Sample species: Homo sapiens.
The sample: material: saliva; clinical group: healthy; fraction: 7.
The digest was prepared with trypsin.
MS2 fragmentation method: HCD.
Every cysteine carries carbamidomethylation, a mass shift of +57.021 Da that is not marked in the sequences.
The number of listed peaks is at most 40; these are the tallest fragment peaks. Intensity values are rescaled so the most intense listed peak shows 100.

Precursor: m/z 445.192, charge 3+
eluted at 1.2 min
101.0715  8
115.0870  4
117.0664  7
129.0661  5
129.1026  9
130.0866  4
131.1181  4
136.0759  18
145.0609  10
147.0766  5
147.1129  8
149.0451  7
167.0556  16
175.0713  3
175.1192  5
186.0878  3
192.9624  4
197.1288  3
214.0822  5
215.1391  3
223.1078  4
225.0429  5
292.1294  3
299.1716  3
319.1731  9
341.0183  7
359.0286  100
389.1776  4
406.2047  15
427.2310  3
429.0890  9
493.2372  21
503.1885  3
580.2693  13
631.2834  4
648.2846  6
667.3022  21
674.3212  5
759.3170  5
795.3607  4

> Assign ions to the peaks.
immonium Q (101.0715), a2 (117.0664), immonium Y (136.0759), b2 (145.0609), y1 (175.1192), b3-H2O (214.0822), y3 (319.1731), y4-NH3 (389.1776), y4 (406.2047), y5 (493.2372), y6 (580.2693), y7 (667.3022), y8 (795.3607)

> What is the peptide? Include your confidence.
GSSGSYQSSSSGSR [very high, 99%]

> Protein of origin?
Keratin, type II cytoskeletal 2 oral (KRT76, Q01546), residues 571 to 584.

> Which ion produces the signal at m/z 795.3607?
The annotation at m/z 795.3607 is y8, which stands for the last 8 residues (QSSSSGSR), charge 1+.